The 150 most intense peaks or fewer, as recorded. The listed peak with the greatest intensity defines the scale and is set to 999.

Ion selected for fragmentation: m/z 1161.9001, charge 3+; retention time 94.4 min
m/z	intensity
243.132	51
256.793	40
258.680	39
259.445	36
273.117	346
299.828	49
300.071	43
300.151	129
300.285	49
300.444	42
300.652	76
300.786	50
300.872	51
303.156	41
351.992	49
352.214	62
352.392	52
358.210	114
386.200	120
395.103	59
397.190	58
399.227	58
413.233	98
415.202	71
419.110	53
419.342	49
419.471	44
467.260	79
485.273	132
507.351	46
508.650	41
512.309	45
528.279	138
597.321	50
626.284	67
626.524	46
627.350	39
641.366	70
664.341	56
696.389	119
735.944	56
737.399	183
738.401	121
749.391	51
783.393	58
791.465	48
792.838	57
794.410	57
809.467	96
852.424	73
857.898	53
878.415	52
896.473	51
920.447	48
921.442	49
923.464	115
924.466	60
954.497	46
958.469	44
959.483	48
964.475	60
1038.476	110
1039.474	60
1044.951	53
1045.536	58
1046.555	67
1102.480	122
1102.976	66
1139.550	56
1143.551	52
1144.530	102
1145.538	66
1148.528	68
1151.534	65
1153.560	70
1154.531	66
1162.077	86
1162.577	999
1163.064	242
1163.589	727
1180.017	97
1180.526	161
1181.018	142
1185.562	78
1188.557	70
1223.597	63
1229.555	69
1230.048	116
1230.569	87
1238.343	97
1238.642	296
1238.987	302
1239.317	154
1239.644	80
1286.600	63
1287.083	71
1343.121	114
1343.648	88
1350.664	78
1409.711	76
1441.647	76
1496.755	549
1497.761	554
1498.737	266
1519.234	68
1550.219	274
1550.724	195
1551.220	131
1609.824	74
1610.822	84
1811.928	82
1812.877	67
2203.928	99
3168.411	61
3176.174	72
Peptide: ASNLPMSVIIVGVGGADFEAM[Oxidation]EQLDADGGPLHTR - highly likely, 90%
Modifications: oxidation on M21
Monoisotopic mass: 3482.6810 Da
Precursor error: -0.7 ppm
Bond coverage: 12 of 33
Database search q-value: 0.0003
Peak annotations: 273.117 b3; 386.200 b4; 413.233 y3; 737.399 y7; 738.401 y7 13C; 852.424 y8; 878.415 y16++; 923.464 y9; 924.466 y9 13C; 1038.476 y10; 1039.474 y10 13C; 1044.951 y19++; 1151.534 y22++; 1180.017 y23++; 1180.526 y23++ 13C; 1181.018 y23++ 13C2; 1229.555 y24++; 1230.048 y24++ 13C
Probable co-eluting peptide: LGEIVTTIPTIGFNVETVEYK (2+, m/z 1162.12): 300.151 b3; 1185.562 y10; 1496.755 y13; 1811.928 y16

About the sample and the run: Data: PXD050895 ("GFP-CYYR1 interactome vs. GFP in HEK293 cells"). Sample: Homo sapiens. Experimental condition: strain: HEK293; material: cell lysate; extract: GFP-Trap affinity pull-down. Proteolysis was carried out with trypsin. Spectra were acquired by HCD fragmentation; the instrument was Q Exactive HF-X.